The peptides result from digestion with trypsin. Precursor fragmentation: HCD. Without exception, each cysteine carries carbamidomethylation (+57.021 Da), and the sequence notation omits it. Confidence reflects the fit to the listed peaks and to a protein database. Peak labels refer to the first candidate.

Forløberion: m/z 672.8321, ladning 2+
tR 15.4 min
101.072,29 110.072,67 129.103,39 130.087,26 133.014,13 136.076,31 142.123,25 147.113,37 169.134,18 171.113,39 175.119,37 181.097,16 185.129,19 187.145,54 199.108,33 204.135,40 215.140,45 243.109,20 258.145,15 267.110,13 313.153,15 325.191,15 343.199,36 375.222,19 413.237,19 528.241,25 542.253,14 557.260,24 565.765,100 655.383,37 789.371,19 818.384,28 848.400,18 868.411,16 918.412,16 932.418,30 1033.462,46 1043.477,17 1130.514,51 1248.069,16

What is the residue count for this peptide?
The peptide is 12 residues long.

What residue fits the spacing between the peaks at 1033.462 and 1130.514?
It works out to 97.052, which fits proline (P) (residue mass 97.053).

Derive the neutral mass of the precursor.
The calculation (m/z − 1.00728) × 2 returns 1343.650 Da.

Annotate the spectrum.
| m/z | ion |
|---|---|
| 110.072 | imm. H |
| 129.103 | y1-H2O+ |
| 130.087 | y1-NH3+ |
| 147.113 | y1+ |
| 171.113 | int TP-CO |
| 181.097 | int TP-H2O |
| 187.145 | a2+ |
| 199.108 | int TP |
| 204.135 | y2+ |
| 215.140 | b2+ |
| 267.110 | int HE |
| 413.237 | b4+ |
| 557.260 | y5+ |
| 565.765 | y10++ |
| 818.384 | y7+ |
| 932.418 | y8+ |
| 1033.462 | y9+ |
| 1130.514 | y10+ |

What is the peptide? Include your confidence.
LTPTNFNSHEGK
Probability: 99%

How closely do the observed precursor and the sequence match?
The mass error is +2.0 ppm, as the calculated m/z is 672.8308.

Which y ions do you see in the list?
y1, y2, y5, y7, y8, y9 and y10.